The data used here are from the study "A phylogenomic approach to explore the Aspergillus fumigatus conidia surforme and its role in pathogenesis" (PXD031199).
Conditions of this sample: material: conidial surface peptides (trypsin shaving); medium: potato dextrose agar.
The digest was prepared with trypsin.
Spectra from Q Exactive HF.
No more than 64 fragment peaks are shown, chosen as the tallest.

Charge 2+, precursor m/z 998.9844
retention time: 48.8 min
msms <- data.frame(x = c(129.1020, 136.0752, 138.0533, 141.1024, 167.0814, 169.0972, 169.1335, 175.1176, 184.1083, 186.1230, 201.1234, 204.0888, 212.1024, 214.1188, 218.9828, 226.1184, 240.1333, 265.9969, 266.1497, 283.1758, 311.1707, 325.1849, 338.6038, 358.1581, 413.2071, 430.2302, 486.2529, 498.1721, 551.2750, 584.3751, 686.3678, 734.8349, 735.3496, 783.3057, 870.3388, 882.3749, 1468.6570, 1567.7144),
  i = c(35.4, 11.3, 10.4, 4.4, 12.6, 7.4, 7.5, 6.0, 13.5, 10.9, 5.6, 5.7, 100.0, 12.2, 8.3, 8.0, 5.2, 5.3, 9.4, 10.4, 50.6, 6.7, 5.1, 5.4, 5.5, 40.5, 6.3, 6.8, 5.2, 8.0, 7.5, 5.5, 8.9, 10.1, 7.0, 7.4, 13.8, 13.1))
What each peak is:
y(4)+: 430.2302
b(4)+: 486.2529
b(6)+: 686.3678
b(13)+: 1468.6570
b(13)++: 734.8349
b(14)+: 1567.7144
y(2)-H2O+: 201.1234
y(4)-NH3+: 413.2071
Assignment: KLEDLSPSTHNMDVPNVT 0.60